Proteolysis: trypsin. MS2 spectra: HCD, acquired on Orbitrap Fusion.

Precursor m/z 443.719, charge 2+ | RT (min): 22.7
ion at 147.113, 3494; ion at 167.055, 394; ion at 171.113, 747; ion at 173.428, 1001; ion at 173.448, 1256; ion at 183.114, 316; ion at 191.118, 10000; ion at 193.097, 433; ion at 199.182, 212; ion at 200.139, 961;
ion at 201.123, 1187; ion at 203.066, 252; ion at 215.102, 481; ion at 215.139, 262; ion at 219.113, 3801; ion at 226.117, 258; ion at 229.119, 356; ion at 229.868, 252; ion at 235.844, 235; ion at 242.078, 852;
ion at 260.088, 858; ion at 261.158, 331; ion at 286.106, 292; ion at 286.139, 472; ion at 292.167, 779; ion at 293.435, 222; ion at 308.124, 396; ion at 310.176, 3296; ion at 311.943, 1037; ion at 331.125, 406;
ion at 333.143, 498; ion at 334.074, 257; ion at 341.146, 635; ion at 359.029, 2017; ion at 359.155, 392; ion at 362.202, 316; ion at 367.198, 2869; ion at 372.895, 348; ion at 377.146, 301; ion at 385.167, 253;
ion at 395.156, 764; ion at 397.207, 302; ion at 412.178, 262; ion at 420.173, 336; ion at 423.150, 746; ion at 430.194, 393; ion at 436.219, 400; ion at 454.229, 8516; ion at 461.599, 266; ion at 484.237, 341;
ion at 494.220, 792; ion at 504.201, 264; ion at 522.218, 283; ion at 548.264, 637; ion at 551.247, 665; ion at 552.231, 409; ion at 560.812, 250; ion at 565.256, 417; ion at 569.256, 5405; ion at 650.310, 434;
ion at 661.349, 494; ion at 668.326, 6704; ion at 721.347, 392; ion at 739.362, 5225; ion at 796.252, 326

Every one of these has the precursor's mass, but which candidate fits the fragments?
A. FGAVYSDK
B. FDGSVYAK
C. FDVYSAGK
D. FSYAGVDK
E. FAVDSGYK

E, i.e. FAVDSGYK. Totals of matched b and y ions: 2 for A, 2 for B, 3 for C, 2 for D and 8 for E.

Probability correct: 0.99
Fragment ions:
y1: 147.113
AV internal: 171.113
a2: 191.118
DS internal: 203.066
VD internal: 215.102
b2: 219.113
DSG-H2O internal: 242.078
DSG internal: 260.088
AVD internal: 286.139
y2-H2O: 292.167
SGY internal: 308.124
y2: 310.176
VDSG internal: 359.155
y3: 367.198
DSGY internal: 423.150
y4-H2O: 436.219
y4: 454.229
y5-H2O: 551.247
y5-NH3: 552.231
y5: 569.256
y6-H2O: 650.310
y6: 668.326
y7-H2O: 721.347
y7: 739.362